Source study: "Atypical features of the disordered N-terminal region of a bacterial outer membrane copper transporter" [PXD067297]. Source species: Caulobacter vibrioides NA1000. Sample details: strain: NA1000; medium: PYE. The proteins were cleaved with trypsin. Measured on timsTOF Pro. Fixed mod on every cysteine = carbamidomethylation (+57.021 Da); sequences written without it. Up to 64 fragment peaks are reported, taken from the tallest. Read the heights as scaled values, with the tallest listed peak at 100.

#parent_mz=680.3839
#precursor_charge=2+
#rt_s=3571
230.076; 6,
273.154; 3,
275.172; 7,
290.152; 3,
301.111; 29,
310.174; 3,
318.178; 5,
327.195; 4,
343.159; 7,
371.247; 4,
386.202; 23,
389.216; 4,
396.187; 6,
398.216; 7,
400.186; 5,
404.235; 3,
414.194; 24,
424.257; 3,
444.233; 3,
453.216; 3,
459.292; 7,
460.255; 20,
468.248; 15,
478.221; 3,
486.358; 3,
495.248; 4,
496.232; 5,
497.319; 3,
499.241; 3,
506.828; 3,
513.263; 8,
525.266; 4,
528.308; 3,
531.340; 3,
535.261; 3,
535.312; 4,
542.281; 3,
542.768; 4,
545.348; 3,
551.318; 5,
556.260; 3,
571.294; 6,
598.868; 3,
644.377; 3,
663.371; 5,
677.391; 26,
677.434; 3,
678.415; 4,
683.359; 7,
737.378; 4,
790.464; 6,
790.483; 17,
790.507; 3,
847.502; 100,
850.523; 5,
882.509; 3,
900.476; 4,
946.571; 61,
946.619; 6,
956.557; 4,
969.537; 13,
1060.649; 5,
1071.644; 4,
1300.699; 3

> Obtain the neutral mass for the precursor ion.
1358.753 Da, the result of (m/z minus 1.00728) times 2.

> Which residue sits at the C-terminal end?
Lysine [K].

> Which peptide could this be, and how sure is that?
ADNLVGIFAALAGK
Chance of being right: 0.99
Next best: -

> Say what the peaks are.
847.50: y9
946.57: y10
301.11: b3
677.39: y7
414.19: b4
386.20: a4
790.48: y8
513.26: b5
275.17: y3
343.16: DNL internal
683.36: b7
459.29: y5
396.19: b4-H2O
230.08: DN internal
496.23: b5-NH3
318.18: GIF internal
389.22: GIFA internal
495.25: b5-H2O
290.15: FAA internal
424.26: y9++

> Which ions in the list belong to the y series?
y3, y5, y7, y8, y9 and y10.

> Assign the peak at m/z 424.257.
At m/z 424.257 the ion is y9++, which denotes the last 9 residues (GIFAALAGK), charge 2+.

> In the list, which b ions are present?
b3, b4, b5 and b7.